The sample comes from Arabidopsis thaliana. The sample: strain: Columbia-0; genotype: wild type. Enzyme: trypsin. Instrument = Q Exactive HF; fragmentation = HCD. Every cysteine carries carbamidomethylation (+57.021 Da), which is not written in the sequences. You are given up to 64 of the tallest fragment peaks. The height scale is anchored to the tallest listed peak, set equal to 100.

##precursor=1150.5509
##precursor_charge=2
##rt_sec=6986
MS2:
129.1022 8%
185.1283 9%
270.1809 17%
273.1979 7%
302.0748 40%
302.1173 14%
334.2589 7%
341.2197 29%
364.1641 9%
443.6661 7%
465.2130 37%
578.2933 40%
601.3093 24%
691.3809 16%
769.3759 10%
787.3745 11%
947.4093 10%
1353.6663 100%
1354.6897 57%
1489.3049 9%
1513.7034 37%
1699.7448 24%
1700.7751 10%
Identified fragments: y3 at 364.1641, y4 at 465.2130, y5 at 578.2933, y6 at 691.3809, y12 at 1353.6663, y13 at 1513.7034, b3 at 270.1809, b4 at 341.2197, b7 at 787.3745, b8 at 947.4093, b7-H2O at 769.3759, a2 at 129.1022, internal IA at 185.1283
Leading candidate: GVIAMEWCPSDSLYLLTCGK (prob. 0.90)
Mods: only the fixed ones; Precursor mass error: +8.1 ppm; Explained intensity: 63%; Observed mass: 2299.087 Da; Order not shown by the fragments: G1-I3, M5-W7, P9-Y14, C18-K20